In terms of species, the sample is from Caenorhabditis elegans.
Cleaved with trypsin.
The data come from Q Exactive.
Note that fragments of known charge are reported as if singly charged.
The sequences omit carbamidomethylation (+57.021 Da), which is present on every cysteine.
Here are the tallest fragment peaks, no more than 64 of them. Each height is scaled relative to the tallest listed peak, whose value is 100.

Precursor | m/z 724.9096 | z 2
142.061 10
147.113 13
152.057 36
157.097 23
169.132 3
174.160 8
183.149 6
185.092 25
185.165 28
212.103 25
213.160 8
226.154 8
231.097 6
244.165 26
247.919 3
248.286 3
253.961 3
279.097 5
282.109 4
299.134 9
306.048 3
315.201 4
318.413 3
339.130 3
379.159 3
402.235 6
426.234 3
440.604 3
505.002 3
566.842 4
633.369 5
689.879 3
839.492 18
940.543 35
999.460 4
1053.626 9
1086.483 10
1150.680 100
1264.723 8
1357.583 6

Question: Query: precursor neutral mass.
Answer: 1447.805 Da. Working: subtract the proton mass 1.00728 from the m/z, then multiply by 2.

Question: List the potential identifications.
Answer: SPNPLTNPLLSAPK, 99%

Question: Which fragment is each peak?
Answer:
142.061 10 ?
147.113 13 y1
152.057 36 ?
157.097 23 a2
169.132 3 ?
174.160 8 ?
183.149 6 ?
185.092 25 b2
185.165 28 ?
212.103 25 internal PN
213.160 8 ?
226.154 8 y2-H2O
231.097 6 ?
244.165 26 y2
247.919 3 ?
248.286 3 ?
253.961 3 ?
279.097 5 ?
282.109 4 b3-NH3
299.134 9 b3
306.048 3 ?
315.201 4 y3
318.413 3 ?
339.130 3 ?
379.159 3 b4-NH3
402.235 6 y4
426.234 3 internal NPLT
440.604 3 ?
505.002 3 ?
566.842 4 y11-H2O(2+)
633.369 5 ?
689.879 3 ?
839.492 18 y8
940.543 35 y9
999.460 4 ?
1053.626 9 y10
1086.483 10 ?
1150.680 100 y11
1264.723 8 y12
1357.583 6 ?

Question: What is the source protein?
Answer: DUF1525 domain-containing protein (d1054.10, Q18943), residues 66 to 79.